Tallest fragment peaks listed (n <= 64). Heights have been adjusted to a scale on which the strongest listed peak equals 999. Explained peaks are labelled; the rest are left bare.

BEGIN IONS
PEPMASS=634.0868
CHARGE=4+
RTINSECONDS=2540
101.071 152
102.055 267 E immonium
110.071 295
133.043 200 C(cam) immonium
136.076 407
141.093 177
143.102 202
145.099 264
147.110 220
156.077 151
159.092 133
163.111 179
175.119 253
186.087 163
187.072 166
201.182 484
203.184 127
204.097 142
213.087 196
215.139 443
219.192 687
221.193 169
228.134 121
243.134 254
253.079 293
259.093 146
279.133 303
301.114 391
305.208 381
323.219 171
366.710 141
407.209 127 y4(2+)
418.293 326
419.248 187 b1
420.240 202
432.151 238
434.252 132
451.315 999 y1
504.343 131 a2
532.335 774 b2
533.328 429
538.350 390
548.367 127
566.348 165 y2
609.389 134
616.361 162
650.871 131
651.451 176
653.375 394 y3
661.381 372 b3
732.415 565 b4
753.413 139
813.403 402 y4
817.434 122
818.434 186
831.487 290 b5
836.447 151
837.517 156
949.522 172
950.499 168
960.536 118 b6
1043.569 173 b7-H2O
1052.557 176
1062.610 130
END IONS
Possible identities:
1. [iTRAQ8plex]-NLEAVETLGSTSTIC[Carbamidomethyl]SDK[iTRAQ8plex]: almost certain, 99%
PTMs: an iTRAQ 8-plex tag on the N-terminus, carbamidomethylation on C15 and an iTRAQ 8-plex tag on K18
Molecular formula: C92[13C]14H181N27[15N]2O39S
Error: -0.9 ppm
Share of listed intensity explained: 32%
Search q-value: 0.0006
Measured neutral mass: 2532.318 Da
Stretches of unproven order: T7-I14

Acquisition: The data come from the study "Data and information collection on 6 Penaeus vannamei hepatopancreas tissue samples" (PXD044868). In terms of species, the sample is from Penaeus vannamei. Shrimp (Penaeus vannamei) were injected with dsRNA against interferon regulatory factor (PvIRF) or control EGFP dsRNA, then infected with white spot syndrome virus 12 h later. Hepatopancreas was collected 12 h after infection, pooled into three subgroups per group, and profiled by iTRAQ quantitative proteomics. Sample conditions: material: hepatopancreas; treatment: white spot syndrome virus infection; time: 12 h post infection. The protein sample was treated with trypsin for digestion. Instrument used: Q Exactive HF.